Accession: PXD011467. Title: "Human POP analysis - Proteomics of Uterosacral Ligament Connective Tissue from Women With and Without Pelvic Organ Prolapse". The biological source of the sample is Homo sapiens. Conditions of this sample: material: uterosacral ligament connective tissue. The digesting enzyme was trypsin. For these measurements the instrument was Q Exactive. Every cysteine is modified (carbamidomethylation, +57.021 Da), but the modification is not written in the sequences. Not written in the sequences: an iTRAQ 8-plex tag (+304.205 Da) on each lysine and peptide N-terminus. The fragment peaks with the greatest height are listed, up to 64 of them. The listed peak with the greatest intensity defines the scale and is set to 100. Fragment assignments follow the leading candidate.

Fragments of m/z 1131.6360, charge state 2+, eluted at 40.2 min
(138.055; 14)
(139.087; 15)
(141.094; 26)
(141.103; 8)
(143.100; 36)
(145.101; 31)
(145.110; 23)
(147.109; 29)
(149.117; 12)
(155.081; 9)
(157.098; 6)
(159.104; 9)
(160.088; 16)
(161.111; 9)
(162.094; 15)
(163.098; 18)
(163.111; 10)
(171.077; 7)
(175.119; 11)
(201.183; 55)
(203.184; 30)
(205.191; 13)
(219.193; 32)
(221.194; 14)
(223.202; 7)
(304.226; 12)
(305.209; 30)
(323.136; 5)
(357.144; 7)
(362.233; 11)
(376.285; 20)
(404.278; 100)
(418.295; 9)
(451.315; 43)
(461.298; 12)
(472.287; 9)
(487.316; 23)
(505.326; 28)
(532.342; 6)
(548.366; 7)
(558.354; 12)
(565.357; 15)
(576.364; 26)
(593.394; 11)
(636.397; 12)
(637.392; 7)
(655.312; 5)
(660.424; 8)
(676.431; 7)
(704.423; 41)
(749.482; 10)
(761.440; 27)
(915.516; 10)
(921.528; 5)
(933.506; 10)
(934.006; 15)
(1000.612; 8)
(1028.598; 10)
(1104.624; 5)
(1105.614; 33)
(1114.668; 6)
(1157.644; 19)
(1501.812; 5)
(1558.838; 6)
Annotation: 155.081 -> int GP, 305.209 -> intact tag, 376.285 -> a1, 404.278 -> b1, 451.315 -> y1, 487.316 -> b2-H2O, 505.326 -> b2, 548.366 -> a3, 558.354 -> b3-H2O, 565.357 -> y2, 576.364 -> b3, 636.397 -> y3, 676.431 -> a4, 704.423 -> b4, 749.482 -> y4, 761.440 -> b5, 915.516 -> b7, 921.528 -> y6, 1000.612 -> a8, 1028.598 -> b8, 1105.614 -> y8, 1157.644 -> b9, 1501.812 -> y12, 1558.838 -> y13
Candidates, best first:
1. VTAQGPGLEPSGN[Deamidated]IANK (95%)
Mods: deamidation on N13
Chemical formula: C84[13C]14H164N26[15N]2O32
Monoisotopic mass: 2261.2477 Da
Matched intensity: 46%
Bond coverage: 13 of 16
Protein: Filamin-A (FLNA, P21333)
Protein positions: 384-400
Organism: Homo sapiens
Measured neutral mass: 2261.257 Da
Stretches of unproven order: P6-G7, P10-S11, G12-N13